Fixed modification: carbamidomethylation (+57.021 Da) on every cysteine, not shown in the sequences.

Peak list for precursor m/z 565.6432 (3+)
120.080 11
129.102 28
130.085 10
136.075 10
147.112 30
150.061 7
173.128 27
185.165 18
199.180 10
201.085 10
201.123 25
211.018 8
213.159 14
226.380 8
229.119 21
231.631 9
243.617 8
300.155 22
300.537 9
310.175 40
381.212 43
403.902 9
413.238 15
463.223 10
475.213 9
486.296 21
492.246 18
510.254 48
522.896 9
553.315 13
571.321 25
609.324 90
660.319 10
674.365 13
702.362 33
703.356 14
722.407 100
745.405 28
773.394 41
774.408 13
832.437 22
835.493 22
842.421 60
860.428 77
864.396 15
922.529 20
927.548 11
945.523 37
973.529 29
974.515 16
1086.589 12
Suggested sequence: IDRVSMASLLVEAYK - 98%
Modified residues: none | Chemical formula: C75H127N19O23S | Monoisotopic mass: 1693.9073 Da | Mass error: +0.3 ppm | Matched intensity: 75% | Bond coverage: 11 of 14 | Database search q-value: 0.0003 | Order not fixed by the main ion series: I1-D2, R3-S5
Matched peaks: y_1 +K = 147.112, y_2 +Y = 310.175, y_3 +A = 381.212, y_4 +E = 510.254, y_5 +V = 609.324, y_6 +L = 722.407, y_7 +L = 835.493, y_8 +S = 922.529, b_2 +ID = 229.119, b_5 +RVS = 571.321, b_6 +M = 702.362, b_7 +A = 773.394, b_8 +S = 860.428, b_10 +LL = 1086.589, y_1-H2O = 129.102, y_1-NH3 = 130.085, y_4-H2O = 492.246, b_5-H2O = 553.315, b_8-H2O = 842.421, a_2 = 201.123, a_6 = 674.365, a_7 = 745.405, a_8 = 832.437, internal LV-CO = 185.165, internal EA = 201.085, internal LV = 213.159, internal VEA = 300.155, internal LVEA = 413.238, imm. Y = 136.075

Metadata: The peptides result from digestion with trypsin. Spectra were acquired by HCD fragmentation; the instrument was Q Exactive HF.